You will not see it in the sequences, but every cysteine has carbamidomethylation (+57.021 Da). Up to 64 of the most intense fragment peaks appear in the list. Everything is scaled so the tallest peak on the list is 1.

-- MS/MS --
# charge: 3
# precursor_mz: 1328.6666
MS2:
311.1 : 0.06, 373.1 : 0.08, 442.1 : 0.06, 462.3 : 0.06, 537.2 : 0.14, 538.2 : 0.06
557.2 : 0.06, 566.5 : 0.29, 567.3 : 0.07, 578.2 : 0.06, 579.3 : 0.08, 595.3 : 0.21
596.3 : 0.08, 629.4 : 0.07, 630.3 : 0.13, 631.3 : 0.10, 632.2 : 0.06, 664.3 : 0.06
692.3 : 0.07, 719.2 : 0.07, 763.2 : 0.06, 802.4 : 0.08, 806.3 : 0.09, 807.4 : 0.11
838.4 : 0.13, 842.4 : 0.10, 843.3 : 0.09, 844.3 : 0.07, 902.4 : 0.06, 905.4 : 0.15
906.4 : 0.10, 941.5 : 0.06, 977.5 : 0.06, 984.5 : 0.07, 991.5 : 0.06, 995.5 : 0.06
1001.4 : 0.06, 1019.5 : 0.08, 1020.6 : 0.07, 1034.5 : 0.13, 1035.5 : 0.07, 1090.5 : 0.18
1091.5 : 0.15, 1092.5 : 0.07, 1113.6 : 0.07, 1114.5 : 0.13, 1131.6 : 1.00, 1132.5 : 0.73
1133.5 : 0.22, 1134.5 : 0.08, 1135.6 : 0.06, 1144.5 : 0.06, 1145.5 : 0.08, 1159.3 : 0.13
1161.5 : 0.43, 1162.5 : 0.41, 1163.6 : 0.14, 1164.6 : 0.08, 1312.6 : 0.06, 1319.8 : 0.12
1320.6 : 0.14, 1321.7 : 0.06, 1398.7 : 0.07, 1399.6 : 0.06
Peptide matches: unknown

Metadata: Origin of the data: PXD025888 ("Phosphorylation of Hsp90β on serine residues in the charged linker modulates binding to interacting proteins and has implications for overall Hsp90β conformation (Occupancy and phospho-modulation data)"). The sample comes from Homo sapiens. Recorded on Orbitrap Fusion. The fragment scans are low resolution (about ±0.5 m/z).